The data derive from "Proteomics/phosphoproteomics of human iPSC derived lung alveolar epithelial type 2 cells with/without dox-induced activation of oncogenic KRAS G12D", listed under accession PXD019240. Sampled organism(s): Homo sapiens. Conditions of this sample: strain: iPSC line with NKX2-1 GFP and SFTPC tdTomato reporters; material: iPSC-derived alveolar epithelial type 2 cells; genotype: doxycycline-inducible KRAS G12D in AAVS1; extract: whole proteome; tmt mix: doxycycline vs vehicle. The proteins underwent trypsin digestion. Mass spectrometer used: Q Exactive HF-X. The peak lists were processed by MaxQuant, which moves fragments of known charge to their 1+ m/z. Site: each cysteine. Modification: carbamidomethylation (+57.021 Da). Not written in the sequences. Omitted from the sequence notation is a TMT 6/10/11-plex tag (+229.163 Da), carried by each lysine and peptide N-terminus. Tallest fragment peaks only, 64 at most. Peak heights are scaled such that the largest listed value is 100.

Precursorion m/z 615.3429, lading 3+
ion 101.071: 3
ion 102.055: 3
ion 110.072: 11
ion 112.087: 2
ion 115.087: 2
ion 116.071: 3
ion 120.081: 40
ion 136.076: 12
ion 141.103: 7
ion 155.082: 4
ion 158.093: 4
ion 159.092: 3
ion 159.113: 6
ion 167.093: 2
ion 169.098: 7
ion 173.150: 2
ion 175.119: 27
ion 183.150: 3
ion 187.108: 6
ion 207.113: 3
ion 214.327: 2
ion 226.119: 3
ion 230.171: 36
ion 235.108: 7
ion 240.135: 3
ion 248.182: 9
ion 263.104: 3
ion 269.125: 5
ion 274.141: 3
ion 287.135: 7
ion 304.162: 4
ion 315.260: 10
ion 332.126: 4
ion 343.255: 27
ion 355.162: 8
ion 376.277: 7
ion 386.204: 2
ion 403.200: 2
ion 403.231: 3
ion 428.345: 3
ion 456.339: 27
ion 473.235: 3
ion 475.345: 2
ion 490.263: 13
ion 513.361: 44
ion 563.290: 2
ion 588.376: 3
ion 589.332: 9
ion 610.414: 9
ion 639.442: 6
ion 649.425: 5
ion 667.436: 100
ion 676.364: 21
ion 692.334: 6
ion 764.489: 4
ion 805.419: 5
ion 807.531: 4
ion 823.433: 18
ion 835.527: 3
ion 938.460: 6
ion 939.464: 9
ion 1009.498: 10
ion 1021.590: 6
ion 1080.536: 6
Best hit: LLGPGPAADFSVSVER
Probability: 99%
Mods: only the fixed ones
Calculated mass: 1843.0043 Da
Error: +1.4 ppm
Cleavages seen: 15 of 15
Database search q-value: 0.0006
From protein: Alpha-N-acetylglucosaminidase (NAGLU, P54802)
Neutral mass: 1843.007 Da
Residues whose order the peaks leave open: none
Explained peaks: 175.12 y1, 304.16 y2, 403.23 y3, 490.26 y4, 589.33 y5, 676.36 y6, 823.43 y7, 938.46 y8, 1009.50 y9, 1080.54 y10, 343.26 b1, 456.34 b2, 513.36 b3, 610.41 b4, 667.44 b5, 764.49 b6, 835.53 b7, 1021.59 b9, 158.09 y1-NH3, 287.14 y2-NH3, 386.20 y3-NH3, 473.24 y4-NH3, 805.42 y7-H2O, 649.43 b5-H2O, 315.26 a1, 428.35 a2, 639.44 a5, 807.53 a7, 141.10 int(PA-CO), 155.08 int(GP), 159.11 int(SV-CO), 169.10 int(PA), 187.11 int(SV), 207.11 int(FS-CO), 226.12 int(GPA), 235.11 int(FS), 240.14 int(PAA), 263.10 int(DF), 274.14 int(SVS), 355.16 int(PAAD), 102.06 immonium E, 112.09 immonium R-NH3, 120.08 immonium F, 230.17 intact tag